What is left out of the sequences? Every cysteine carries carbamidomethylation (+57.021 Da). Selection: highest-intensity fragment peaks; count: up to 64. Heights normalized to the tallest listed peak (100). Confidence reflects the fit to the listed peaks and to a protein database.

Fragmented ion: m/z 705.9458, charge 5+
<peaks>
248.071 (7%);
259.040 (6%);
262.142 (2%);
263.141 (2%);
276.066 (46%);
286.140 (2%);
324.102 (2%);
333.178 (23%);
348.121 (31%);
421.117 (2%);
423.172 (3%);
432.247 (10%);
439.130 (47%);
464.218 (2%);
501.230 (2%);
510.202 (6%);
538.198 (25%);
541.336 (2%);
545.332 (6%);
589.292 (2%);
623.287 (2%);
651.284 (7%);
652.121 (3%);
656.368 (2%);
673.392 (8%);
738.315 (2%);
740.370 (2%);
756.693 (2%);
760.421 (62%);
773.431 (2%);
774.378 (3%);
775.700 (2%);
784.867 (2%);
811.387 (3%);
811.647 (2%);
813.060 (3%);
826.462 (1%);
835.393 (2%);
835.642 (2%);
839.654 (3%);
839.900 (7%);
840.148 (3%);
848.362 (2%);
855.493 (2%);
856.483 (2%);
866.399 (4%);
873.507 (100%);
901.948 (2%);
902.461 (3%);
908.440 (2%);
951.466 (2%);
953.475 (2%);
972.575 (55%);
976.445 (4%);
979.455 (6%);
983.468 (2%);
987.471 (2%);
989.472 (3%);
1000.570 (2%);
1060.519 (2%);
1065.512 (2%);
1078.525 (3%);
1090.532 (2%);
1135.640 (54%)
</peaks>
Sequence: GIDFKEDGNILGHK(fo)LEYNYNSHNVYIMADK
Conf.: 0.35
Not ruled out: nothing close
Precursor neutral mass: 3524.693 Da
Marked peaks: 262.14: y2 | 286.14: b3 | 333.18: y3 | 464.22: y4 | 589.29: y10++ | 740.37: y6 | 784.87: y13++ | 813.06: y20+++ | 866.40: y14++ | 953.48: y8 | 976.45: b9 | 987.47: y16++ | 1065.51: y17++ | 1090.53: y9

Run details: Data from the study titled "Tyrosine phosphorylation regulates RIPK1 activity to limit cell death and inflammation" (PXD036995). Origin (species): Homo sapiens. The study asks how tyrosine phosphorylation of RIPK1 regulates TNF-induced cell death and inflammation. For the proteomics part, Flag-tagged human RIPK1 was overexpressed in HEK293T cells and immunoprecipitated to identify associated proteins, including candidate kinases, by LC-MS/MS of excised gel bands. Experimental condition: strain: HEK293T; material: cells; genotype: overexpression of Flag-tagged human RIPK1; treatment: anti-Flag pull-down of Flag-RIPK1; extract: anti-Flag immunoprecipitate, in-gel tryptic digest. Proteolysis: trypsin. Instrument used: Orbitrap Fusion. Fragmentation used: HCD.